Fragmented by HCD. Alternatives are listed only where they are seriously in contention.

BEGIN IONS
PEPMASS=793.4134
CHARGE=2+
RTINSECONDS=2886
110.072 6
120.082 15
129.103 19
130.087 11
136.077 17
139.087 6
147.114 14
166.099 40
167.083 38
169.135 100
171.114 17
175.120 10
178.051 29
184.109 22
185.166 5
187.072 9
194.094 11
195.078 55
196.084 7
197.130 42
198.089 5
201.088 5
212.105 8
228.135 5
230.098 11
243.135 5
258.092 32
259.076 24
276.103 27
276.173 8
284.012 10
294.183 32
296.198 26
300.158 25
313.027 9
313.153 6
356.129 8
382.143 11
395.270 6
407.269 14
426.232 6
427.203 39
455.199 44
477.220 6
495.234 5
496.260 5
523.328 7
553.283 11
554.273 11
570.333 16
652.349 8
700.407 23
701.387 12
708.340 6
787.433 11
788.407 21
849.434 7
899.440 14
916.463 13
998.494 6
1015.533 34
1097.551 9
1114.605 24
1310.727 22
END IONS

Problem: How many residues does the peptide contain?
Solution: It contains 13 residues.

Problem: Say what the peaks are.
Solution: 147.114 y1 | 294.183 y2 | 407.269 y3 | 570.333 y4 | 788.407 y6 | 916.463 y7 | 1015.533 y8 | 1114.605 y9 | 1310.727 y11 | 276.103 b2 | 129.103 y1-H2O | 130.087 y1-NH3 | 276.173 y2-H2O | 899.440 y7-NH3 | 212.105 b2-CH4SO | 258.092 b2-H2O | 259.076 b2-NH3 | 356.129 b3-NH3 | 455.199 b4-NH3 | 553.283 b5-H2O | 554.273 b5-NH3 | 652.349 b6-H2O | 998.494 b9-H2O | 296.198 int(PVV) | 382.143 int(SMY) | 395.270 int(PVVV) | 495.234 int(SMYI) | 523.328 int(PVVVQ) | 120.082 imm. F | 136.077 imm. Y

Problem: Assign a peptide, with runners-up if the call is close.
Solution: QM[Oxidation]PVVVQSMYIFK
Confidence: near certain, 99%

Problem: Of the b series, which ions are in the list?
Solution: b2.

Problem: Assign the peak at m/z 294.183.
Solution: m/z 294.183 corresponds to y2, i.e. the last 2 residues (FK), charge 1+.